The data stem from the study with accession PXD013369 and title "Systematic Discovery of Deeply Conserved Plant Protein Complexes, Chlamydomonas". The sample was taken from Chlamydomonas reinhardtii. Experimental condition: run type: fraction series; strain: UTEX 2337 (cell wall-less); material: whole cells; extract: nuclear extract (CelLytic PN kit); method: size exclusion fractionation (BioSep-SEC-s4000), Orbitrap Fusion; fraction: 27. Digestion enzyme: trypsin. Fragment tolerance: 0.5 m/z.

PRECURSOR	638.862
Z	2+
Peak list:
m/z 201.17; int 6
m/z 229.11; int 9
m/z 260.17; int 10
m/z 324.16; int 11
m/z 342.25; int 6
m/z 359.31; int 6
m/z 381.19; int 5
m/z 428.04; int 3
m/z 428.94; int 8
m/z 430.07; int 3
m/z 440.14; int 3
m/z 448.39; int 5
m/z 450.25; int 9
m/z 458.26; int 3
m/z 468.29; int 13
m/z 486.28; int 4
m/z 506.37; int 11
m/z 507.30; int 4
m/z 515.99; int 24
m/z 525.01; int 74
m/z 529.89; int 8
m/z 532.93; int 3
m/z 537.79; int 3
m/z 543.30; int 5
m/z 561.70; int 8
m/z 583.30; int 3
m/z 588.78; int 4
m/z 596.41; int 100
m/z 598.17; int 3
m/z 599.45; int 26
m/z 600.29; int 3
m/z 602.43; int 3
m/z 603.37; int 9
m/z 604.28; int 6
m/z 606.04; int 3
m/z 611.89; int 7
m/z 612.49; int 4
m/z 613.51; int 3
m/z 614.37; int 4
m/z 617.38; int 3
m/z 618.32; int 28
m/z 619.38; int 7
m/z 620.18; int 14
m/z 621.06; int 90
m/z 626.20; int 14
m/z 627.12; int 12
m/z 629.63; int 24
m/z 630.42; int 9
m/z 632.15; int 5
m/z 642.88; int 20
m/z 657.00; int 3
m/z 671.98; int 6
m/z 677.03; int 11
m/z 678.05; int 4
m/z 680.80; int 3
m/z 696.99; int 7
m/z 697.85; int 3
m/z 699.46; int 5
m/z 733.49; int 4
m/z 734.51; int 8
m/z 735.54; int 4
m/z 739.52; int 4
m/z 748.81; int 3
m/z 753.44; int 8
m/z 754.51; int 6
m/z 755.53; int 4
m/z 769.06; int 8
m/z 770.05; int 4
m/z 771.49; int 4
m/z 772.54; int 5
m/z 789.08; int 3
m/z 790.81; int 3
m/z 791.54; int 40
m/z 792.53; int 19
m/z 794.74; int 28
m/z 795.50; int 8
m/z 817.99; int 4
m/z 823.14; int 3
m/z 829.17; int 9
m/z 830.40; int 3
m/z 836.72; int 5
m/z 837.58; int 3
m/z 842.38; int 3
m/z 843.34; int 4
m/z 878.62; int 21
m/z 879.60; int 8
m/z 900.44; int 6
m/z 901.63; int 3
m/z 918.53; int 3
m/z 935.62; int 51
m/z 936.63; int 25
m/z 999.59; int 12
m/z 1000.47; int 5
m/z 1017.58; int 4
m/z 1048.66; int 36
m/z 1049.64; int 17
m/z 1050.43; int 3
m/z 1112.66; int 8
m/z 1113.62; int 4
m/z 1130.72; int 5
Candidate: EVLGSGDIFVIK (0.99)
PTMs: none; Molecular formula: C59H97N13O18; Calculated monoisotopic mass: 1275.7075 Da; Matched intensity: 43%; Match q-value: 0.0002; Species: Chlamydomonas reinhardtii; Measured neutral mass: 1275.709 Da
Peak identities: 201.17 -> a2, 229.11 -> b2, 260.17 -> y2, 324.16 -> b3-H2O, 359.31 -> y3, 381.19 -> b4-H2O, 458.26 -> a5, 468.29 -> b5-H2O, 486.28 -> b5, 506.37 -> y4, 507.30 -> y4+i, 515.99 -> y10-H2O²⁺, 525.01 -> y10²⁺, 543.30 -> b6, 602.43 -> y5-NH3, 734.51 -> y6, 735.54 -> y6+i, 753.44 -> b8-H2O, 771.49 -> b8, 791.54 -> y7, 792.53 -> y7+i, 878.62 -> y8, 879.60 -> y8+i, 900.44 -> b9-H2O, 901.63 -> b9-H2O+i, 935.62 -> y9, 936.63 -> y9+i, 999.59 -> b10-H2O, 1000.47 -> b10-H2O+i, 1017.58 -> b10, 1048.66 -> y10, 1049.64 -> y10+i, 1112.66 -> b11-H2O, 1113.62 -> b11-H2O+i